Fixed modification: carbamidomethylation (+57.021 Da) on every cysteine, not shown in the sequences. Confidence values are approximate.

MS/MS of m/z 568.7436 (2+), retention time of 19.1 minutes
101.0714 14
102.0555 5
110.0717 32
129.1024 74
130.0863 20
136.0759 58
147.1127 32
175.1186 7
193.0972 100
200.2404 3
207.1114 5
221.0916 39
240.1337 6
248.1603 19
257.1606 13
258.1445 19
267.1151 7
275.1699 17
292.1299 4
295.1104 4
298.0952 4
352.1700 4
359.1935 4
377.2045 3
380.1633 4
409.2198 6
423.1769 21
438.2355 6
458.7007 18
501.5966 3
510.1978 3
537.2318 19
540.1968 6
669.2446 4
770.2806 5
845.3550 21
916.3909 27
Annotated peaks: 102.0555 (Imm-E), 110.0717 (Imm-H), 129.1024 (y1-H2O), 130.0863 (y1-NH3), 136.0759 (Imm-Y), 147.1127 (y1), 193.0972 (a2), 221.0916 (b2), 248.1603 (y2), 292.1299 (b3), 298.0952 (int(HC)), 359.1935 (y3-H2O), 377.2045 (y3), 423.1769 (y7^2+), 458.7007 (y8^2+), 537.2318 (y4), 845.3550 (y7), 916.3909 (y8)
Putative peptide: GYAGNHCETK (high, 99%)
Modified residues: only the fixed ones | Error: +0.9 ppm | Explained intensity: 79% | Bond coverage: 6 of 9 | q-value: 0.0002 | From protein: Lactadherin (MFGE8, Q08431) | Protein positions: 60-69 | Order not fixed by the main ion series: G1-Y2, G4-H6

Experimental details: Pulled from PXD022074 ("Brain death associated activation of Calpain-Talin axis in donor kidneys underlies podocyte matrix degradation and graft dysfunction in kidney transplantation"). Source organism: Homo sapiens. Experimental condition: run type: fraction series; material: kidney cortex biopsy, pooled; fraction: gel slice 15. For digestion, trypsin was used. Note that the instrument was Q Exactive HF.